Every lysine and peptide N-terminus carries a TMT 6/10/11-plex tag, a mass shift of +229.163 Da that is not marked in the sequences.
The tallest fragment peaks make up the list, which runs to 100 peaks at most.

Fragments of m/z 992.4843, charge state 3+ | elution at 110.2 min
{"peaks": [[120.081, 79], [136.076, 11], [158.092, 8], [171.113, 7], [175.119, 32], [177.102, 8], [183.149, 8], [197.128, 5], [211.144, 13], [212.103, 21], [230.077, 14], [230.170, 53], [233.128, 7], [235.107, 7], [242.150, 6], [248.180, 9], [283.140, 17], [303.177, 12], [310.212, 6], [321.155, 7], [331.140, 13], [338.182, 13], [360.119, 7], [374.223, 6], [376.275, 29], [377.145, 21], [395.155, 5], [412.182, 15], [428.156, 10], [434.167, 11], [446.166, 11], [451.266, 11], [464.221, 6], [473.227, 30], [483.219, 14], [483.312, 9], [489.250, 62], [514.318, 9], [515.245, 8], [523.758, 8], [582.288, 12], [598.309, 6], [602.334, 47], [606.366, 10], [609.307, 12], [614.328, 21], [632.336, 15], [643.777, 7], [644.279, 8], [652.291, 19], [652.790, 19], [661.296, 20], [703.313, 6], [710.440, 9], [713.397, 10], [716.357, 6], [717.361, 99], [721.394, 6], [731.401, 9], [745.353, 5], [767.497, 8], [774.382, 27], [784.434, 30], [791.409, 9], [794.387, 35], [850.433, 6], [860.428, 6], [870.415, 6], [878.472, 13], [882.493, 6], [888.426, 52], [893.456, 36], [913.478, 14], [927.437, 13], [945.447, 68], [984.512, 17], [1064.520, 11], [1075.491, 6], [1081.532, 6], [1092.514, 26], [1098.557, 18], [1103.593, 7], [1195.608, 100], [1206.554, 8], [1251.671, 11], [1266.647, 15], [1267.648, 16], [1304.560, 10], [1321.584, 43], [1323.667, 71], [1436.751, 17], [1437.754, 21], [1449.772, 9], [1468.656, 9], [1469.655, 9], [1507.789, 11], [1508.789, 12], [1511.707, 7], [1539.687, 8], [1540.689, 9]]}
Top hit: GSDIDGNGFNDFAIGAPNAEAVYLYR - secure, 99%
Formula: C130[13C]4H196N33[15N]O43 | Calculated monoisotopic mass: 2974.4300 Da | Error: +0.4 ppm | Intensity explained: 71% | Residues whose order the peaks leave open: G1-S2
Peak identities: 1195.608: y10, 717.361: b5, 120.081: F immonium, 1323.667: y12, 945.447: b8, 489.250: b3, 230.170: tag ion, 888.426: b7, 602.334: b4, 1321.584: b11, 175.119: y1, 784.434: y6, 774.382: b6, 1092.514: b9, 377.145: int(FND), 614.328: y4, 212.103: int(PN), 1437.754: y13 M+1, 1098.557: y9, 984.512: y8, 1436.751: y13, 283.140: int(APN), 1267.648: y11 M+1, 1266.647: y11, 412.182: int(PNAE), 913.478: y7, 230.077: int(ND), 483.219: int(PNAEA), 338.182: y2, 927.437: b8-H2O, 1508.789: y14 M+1, 582.288: int(PNAEAV), 1064.520: a9, 434.167: int(GFND), 136.076: Y immonium, 1507.789: y14, 451.266: y3, 713.397: y5, 1304.560: b11-NH3, 1540.689: b13 M+1, 1469.655: b12 M+1, 1468.656: b12, 1206.554: b10, 158.092: y1-NH3, 1539.687: b13, 171.113: int(IG), 321.155: y2-NH3, 374.223: b2, 598.309: y10++, 860.428: a7, 242.150: int(AIG), 1075.491: b9-NH3, 1081.532: y9-NH3, 870.415: b7-H2O

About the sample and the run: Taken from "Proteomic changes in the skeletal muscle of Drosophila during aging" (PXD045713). Organism: Drosophila melanogaster. Experimental condition: run type: fraction series; strain: w1118; material: thorax (skeletal muscle), male; mixed conditions: age 1 week and 8 weeks; fraction: 12. Peptides were produced with trypsin as the protease. The instrument in this experiment was Orbitrap Fusion; ions were fragmented by HCD.